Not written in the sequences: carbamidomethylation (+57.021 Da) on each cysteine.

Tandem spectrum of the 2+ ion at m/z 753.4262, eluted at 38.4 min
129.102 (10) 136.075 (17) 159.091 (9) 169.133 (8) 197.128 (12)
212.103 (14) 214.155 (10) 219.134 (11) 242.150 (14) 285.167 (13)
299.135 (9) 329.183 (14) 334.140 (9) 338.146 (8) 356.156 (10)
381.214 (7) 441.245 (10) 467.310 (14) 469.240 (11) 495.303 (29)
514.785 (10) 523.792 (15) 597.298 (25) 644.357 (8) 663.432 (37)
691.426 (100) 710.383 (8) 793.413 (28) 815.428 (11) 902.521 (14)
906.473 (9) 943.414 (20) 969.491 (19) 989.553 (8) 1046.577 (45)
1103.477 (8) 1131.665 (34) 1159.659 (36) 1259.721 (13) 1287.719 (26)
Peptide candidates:
#1 AGRPIPVPNSGIQIS [99%]
Monoisotopic mass: 1504.8362 Da; Error: +1.1 ppm; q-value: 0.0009; Peptide ends: one end was not made by the enzyme; Stretches of unproven order: A1-R3, P4-I5, P6-V7, P8-N9, I14-S15
What each peak is: y_2 (219.134), y_8 (815.428), b_3 (285.167), b_5 (495.303), b_7 (691.426), b_9 (902.521), b_10 (989.553), b_11 (1046.577), b_11²⁺ (523.792), b_12 (1159.659), b_13 (1287.719), b_13²⁺ (644.357), y_3-H2O (329.183), b_11-H2O²⁺ (514.785), a_5 (467.310), a_7 (663.432), a_12 (1131.665), a_13 (1259.721), internal-PV-CO (169.133), internal-PV (197.128), internal-PN (212.103), internal-IQ-CO (214.155), internal-IQ (242.150), internal-PNS (299.135), internal-PNSG (356.156), internal-PNSGI (469.240), internal-PNSGIQ (597.298)

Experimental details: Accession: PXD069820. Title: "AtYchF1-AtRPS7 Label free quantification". Taxonomy: Arabidopsis thaliana. Protease for the digest: trypsin. Measured on Orbitrap Fusion Lumos (HCD).